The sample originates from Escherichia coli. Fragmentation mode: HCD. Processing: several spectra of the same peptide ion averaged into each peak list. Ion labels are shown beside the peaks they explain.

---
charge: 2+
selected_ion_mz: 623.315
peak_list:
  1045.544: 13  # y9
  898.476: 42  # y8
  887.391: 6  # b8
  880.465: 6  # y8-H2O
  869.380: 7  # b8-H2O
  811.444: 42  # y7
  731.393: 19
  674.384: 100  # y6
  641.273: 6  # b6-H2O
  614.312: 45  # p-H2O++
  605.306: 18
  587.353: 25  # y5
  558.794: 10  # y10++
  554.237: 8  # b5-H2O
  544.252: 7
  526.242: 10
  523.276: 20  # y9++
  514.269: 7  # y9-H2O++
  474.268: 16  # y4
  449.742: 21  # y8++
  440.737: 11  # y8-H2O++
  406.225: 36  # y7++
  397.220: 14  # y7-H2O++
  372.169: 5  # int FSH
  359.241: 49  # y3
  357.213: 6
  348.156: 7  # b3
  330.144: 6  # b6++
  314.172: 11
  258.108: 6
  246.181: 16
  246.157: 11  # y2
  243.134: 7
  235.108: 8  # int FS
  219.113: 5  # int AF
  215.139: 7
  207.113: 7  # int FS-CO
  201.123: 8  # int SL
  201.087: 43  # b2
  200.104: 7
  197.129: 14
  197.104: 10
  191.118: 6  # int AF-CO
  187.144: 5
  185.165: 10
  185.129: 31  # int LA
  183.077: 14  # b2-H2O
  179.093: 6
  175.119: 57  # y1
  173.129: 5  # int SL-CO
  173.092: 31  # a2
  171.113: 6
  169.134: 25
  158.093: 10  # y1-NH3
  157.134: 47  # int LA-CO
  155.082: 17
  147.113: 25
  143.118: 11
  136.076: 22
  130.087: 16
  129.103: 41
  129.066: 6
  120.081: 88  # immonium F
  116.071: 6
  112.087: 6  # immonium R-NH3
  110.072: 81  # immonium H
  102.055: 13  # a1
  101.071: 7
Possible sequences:
  EAFSHSLDLAR (0.99)
Modified residues: none; Formula: C54H84N16O18; Bond coverage: 10 of 10; Protein's organism: Escherichia coli; Order taken from the database: none